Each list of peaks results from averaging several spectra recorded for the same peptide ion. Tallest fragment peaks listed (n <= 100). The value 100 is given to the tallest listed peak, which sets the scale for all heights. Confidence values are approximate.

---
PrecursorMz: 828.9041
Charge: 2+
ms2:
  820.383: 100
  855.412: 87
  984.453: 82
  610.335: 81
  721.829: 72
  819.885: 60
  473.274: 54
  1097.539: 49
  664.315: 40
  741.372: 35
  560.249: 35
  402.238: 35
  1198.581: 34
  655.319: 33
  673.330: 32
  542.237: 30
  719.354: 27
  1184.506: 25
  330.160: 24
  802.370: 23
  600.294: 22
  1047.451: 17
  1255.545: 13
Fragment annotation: 402.238 = y3, 473.274 = y4, 610.335 = y5, 741.372 = y6, 855.412 = y7, 984.453 = y8, 1097.539 = y9, 1198.581 = y10, 664.315 = y11^2, 721.829 = y12^2, 330.160 = b3, 560.249 = b5, 673.330 = b6, 802.370 = b7, 1047.451 = b9, 1184.506 = b10, 1255.545 = b11, 542.237 = b5-H2O, 655.319 = b6-H2O, 819.885 = precursor-H2O^2, 820.383 = precursor-NH3^2
Match: TLDETLENMHALNR
Assignment confidence: confident, 99%
Formula: C68H113N21O25S | Theoretical neutral mass: 1655.7937 Da | Explained intensity: 95% | Bonds covered: 10 of 13 | Order not shown by the fragments: T1-L2, L12-R14

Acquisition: The sample analysed here came from Zea mays. Peptide fragmentation: CID.